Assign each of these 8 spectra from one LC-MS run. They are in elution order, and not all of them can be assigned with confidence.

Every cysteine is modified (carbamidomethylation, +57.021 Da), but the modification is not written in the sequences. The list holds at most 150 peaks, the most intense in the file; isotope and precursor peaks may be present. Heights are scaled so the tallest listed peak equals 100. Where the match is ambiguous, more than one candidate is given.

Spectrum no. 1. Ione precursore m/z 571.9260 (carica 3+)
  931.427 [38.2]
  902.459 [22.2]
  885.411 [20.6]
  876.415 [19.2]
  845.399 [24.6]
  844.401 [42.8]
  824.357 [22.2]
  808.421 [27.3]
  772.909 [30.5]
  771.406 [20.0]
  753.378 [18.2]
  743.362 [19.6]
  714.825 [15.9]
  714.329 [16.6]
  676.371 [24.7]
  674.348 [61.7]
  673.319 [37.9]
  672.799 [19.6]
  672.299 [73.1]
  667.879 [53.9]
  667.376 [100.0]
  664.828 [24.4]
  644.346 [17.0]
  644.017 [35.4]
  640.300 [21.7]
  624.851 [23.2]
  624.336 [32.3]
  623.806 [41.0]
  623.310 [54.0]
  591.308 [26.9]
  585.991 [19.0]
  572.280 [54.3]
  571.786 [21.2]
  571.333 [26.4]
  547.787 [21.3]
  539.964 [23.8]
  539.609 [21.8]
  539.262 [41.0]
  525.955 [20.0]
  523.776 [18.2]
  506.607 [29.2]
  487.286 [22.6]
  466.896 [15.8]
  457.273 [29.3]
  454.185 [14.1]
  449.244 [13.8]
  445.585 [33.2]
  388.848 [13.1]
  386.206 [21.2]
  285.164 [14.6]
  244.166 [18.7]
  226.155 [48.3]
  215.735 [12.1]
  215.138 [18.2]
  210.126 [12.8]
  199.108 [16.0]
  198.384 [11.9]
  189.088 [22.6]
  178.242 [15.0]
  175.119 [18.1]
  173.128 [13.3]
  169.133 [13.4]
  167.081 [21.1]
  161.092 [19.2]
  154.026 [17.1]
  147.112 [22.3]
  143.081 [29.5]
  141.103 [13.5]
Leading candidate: AAQPKS(+79.97)LS(+79.97)PPQSQSK
P(correct): 50%
Also possible: none
Neutral mass: 1712.756 Da
Assigned peaks:
147.112	y1
449.244	y4
674.348	y6
771.406	y7
386.206	y7(2+)
143.081	b2
753.378	y7-18
673.319	y12-98(2+)
539.262	precursor-98(3+)

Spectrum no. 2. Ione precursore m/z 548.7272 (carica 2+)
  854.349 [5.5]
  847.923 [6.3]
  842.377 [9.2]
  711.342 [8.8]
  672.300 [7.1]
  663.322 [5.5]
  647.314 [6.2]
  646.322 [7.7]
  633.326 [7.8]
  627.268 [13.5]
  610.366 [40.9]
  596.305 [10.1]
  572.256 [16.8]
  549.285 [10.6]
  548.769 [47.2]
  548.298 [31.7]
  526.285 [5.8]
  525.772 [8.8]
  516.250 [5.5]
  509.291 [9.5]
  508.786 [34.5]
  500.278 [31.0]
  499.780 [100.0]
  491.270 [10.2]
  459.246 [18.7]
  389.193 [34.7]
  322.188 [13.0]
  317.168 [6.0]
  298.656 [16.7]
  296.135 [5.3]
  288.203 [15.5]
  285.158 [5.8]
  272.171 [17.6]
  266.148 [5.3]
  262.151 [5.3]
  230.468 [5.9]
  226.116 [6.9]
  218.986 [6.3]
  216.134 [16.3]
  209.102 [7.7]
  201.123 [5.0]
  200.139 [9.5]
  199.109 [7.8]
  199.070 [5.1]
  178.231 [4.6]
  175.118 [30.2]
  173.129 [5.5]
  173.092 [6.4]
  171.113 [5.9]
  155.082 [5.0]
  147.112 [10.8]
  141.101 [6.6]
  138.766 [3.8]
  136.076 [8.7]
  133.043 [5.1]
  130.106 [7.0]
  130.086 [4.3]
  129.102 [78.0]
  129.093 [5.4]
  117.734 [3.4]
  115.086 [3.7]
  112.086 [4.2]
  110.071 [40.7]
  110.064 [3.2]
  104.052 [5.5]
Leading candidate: unidentified
Neutral mass: 1095.440 Da

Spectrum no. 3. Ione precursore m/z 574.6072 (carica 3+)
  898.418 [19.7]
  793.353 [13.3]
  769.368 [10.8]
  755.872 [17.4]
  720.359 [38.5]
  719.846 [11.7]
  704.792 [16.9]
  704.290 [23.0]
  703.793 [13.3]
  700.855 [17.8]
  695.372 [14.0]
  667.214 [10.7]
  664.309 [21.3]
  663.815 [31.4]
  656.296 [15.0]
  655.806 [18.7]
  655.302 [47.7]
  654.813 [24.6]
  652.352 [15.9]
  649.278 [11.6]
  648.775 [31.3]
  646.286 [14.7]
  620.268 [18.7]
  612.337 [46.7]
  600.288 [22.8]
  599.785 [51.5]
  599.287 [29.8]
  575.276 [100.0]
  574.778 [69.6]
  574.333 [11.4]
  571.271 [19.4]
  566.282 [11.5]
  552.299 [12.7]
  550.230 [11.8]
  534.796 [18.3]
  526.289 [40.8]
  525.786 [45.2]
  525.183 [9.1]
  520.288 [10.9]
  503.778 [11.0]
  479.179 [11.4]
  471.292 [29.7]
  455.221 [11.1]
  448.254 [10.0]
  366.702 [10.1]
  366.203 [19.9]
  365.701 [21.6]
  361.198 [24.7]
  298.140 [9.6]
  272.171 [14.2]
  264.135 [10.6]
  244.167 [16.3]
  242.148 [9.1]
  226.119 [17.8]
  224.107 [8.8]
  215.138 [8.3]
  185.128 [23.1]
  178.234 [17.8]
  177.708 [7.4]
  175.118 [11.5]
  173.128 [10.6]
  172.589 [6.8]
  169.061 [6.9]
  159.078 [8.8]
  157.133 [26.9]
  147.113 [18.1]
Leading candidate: no reliable match
Neutral mass: 1720.800 Da

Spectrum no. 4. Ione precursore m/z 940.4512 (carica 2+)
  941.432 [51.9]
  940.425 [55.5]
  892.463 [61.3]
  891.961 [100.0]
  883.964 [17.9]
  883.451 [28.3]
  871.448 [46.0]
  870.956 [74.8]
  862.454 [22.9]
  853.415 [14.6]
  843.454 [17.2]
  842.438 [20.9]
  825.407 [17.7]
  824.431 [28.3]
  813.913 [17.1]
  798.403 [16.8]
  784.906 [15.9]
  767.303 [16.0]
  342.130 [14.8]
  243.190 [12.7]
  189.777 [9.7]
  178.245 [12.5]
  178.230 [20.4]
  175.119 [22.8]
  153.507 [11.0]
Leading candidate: unassigned
Neutral mass: 1878.888 Da

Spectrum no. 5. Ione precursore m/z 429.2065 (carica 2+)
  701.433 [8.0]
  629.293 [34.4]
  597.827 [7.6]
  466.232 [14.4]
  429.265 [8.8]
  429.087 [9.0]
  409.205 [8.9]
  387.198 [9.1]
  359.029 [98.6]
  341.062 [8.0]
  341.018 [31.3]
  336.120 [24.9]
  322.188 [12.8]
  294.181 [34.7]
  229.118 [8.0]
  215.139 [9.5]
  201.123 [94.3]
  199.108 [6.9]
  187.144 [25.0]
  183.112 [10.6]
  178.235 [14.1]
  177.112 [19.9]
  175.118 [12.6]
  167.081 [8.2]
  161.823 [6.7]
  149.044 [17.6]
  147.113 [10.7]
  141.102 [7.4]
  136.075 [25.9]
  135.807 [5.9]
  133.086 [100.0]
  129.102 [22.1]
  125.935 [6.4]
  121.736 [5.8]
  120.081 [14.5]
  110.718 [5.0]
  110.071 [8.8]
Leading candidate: DLYGDFK
P(correct): 90%
Also possible: none
From protein: Neuronal membrane glycoprotein M6-a (Gpm6a, P35802)
Neutral mass: 856.398 Da
Assigned peaks:
147.113	y1
294.181	y2
409.205	y3
466.232	y4
629.293	y5
229.118	b2
129.102	y1-18
201.123	a2
336.120	YGD internal
120.081	F immonium
136.075	Y immonium

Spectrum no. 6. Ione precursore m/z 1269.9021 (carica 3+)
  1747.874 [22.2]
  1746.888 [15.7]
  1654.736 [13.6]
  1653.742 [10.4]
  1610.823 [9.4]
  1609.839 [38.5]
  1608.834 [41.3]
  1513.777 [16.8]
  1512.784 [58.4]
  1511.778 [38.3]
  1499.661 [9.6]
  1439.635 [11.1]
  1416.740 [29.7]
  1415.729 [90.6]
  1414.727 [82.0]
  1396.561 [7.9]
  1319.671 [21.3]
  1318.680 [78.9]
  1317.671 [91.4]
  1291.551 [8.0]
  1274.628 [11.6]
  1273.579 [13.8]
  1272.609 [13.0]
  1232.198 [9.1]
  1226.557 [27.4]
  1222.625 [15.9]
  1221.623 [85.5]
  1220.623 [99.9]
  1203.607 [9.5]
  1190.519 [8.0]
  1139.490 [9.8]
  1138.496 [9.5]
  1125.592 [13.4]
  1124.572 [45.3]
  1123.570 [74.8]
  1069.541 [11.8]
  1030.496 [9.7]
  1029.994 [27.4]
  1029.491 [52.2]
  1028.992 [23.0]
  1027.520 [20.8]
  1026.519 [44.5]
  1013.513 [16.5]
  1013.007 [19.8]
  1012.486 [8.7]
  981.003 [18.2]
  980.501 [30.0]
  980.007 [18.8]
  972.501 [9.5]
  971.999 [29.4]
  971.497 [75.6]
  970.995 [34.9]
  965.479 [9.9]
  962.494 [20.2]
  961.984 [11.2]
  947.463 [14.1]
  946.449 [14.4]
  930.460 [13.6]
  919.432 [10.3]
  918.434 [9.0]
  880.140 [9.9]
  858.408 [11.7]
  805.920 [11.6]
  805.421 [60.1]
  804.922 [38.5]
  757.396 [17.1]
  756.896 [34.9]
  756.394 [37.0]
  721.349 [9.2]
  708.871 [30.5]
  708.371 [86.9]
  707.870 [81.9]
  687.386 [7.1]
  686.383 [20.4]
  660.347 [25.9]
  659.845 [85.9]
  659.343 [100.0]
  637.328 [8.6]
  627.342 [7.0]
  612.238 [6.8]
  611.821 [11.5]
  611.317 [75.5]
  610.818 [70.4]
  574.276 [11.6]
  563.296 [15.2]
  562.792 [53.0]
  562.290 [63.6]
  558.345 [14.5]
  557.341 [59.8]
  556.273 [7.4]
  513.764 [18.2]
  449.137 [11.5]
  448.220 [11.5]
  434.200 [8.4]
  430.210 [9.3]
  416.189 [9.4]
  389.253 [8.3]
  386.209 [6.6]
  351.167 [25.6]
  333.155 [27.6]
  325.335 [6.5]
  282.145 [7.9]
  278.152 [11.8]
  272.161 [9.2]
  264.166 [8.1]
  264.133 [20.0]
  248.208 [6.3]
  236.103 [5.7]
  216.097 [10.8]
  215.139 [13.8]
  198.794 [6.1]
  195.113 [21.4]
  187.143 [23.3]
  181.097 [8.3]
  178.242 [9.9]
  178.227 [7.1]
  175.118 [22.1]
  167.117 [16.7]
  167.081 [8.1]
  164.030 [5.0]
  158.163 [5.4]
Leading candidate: TLGSQSFNTSDSTMLT(+79.97)PPSS(+79.97)PPPPPPPNEEPATLR
P(correct): 30%
Also possible: TLGSQSFNTSDS(+79.97)TMLTPPSS(+79.97)PPPPPPPNEEPATLR 25%; TLGSQSFNTSDST(+79.97)MLTPPSS(+79.97)PPPPPPPNEEPATLR 15%; TLGSQSFNTSDSTMLT(+79.97)PPS(+79.97)SPPPPPPPNEEPATLR 5%
Neutral mass: 3806.684 Da
Assigned peaks (first sequence):
175.118	y1
389.253	y3
557.341	y5
686.383	y6
1026.519	y9
513.764	y9(2+)
1123.570	y10
562.290	y10(2+)
1220.623	y11
610.818	y11(2+)
1317.671	y12
659.343	y12(2+)
1414.727	y13
707.870	y13(2+)
1511.778	y14
756.394	y14(2+)
1608.834	y15
804.922	y15(2+)
1028.992	y19(2+)
215.139	b2
272.161	b3
574.276	b6
721.349	b7
1138.496	b11
1203.607	y11-17
980.007	y19-98(2+)
556.273	b6-18
918.434	b9-18
1653.742	b16-98
187.143	a2
167.117	PP-28 internal
195.113	PP internal
216.097	SQ internal
264.133	PPS-18 internal
282.145	PPS internal
558.345	y5 M+1
562.792	y10(2+) M+1
563.296	y10(2+) M+2
611.317	y11(2+) M+1
611.821	y11(2+) M+2
659.845	y12(2+) M+1
660.347	y12(2+) M+2
687.386	y6 M+1
708.371	y13(2+) M+1
708.871	y13(2+) M+2
756.896	y14(2+) M+1
757.396	y14(2+) M+2
805.421	y15(2+) M+1
805.920	y15(2+) M+2
919.432	b9-18 M+1
980.501	y19-98(2+) M+1
981.003	y19-98(2+) M+2
1027.520	y9 M+1
1029.491	y19(2+) M+1
1029.994	y19(2+) M+2
1030.496	y19(2+) M+3
1124.572	y10 M+1
1139.490	b11 M+1
1221.623	y11 M+1
1222.625	y11 M+2
1318.680	y12 M+1
1415.729	y13 M+1
1416.740	y13 M+2
1512.784	y14 M+1
1513.777	y14 M+2
1609.839	y15 M+1
1654.736	b16-98 M+1

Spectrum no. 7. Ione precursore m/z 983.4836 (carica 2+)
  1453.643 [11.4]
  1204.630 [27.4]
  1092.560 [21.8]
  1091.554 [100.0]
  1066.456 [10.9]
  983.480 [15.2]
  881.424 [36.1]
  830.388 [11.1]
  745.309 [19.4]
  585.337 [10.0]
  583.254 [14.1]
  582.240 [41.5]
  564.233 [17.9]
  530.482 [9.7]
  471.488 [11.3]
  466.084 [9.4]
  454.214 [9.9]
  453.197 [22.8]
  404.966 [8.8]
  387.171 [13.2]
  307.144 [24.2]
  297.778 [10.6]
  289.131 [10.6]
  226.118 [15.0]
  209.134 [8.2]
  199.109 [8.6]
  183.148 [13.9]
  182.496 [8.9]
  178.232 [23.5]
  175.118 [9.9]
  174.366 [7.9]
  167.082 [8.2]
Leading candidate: none found
Neutral mass: 1964.953 Da

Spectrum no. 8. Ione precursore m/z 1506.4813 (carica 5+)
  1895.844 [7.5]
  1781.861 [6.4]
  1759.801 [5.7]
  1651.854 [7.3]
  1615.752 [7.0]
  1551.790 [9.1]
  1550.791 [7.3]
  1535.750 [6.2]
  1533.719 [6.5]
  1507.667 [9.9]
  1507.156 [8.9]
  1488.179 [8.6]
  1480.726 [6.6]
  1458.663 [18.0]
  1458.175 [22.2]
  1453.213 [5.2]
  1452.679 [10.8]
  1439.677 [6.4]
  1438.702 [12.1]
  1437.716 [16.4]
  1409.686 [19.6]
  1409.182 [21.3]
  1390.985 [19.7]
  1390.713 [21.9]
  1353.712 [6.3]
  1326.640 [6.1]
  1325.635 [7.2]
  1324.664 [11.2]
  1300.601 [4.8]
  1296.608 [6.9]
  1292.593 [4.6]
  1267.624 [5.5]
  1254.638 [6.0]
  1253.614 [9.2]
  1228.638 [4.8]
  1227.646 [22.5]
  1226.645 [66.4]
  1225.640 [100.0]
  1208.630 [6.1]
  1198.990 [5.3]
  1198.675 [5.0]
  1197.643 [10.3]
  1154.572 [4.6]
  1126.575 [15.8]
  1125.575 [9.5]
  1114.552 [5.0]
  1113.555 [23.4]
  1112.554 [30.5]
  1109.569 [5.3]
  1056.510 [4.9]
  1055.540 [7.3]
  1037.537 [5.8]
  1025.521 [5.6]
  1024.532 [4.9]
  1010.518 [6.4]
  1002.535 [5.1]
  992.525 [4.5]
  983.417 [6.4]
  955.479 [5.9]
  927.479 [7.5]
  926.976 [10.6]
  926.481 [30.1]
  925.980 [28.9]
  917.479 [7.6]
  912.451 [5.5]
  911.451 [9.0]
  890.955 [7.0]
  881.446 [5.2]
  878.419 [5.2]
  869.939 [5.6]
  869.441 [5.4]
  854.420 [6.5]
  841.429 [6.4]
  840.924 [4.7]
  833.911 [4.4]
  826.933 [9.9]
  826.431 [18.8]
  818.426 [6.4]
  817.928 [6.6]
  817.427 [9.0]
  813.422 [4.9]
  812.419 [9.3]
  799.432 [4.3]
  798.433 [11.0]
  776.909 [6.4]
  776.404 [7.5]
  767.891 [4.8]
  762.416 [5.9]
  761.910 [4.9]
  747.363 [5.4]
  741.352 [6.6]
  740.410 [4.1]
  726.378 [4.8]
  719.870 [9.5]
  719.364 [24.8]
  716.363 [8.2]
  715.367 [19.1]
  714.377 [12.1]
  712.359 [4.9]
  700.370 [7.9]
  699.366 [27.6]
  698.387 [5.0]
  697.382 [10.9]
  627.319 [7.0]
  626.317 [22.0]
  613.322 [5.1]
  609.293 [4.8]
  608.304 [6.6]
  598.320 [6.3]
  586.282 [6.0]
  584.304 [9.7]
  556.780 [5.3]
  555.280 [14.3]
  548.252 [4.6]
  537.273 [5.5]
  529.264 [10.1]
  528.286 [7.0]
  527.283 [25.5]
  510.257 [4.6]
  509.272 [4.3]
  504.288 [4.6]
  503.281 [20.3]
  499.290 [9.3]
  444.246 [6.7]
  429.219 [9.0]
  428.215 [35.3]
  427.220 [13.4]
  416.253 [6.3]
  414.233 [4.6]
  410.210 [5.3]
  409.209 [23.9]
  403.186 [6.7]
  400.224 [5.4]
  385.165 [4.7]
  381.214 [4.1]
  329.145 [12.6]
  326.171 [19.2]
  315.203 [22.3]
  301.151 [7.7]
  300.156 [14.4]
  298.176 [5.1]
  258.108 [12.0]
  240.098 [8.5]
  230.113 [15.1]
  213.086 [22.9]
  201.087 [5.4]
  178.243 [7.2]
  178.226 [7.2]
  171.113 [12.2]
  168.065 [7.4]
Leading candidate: unidentified
Neutral mass: 7527.370 Da

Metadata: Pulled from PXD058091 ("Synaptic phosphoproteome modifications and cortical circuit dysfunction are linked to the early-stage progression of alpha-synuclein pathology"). The sample derives from Mus musculus. Cortex homogenized in ammonium bicarbonate with inhibitors, acetone precipitated, reduced/alkylated (iodoethanol), barocycler trypsin digestion, C18 desalting, PolyMAC phosphopeptide enrichment; nanoLC C18 160-min gradient, Orbitrap Fusion Lumos DDA HCD. Experimental condition: strain: C57; material: sensorimotor cortex homogenate; treatment: alpha-synuclein preformed fibrils; time: 3 months post-injection; extract: phosphopeptide enrichment (PolyMAC). Protein cleavage by trypsin. Instrument: Orbitrap Fusion Lumos (fragmentation by HCD).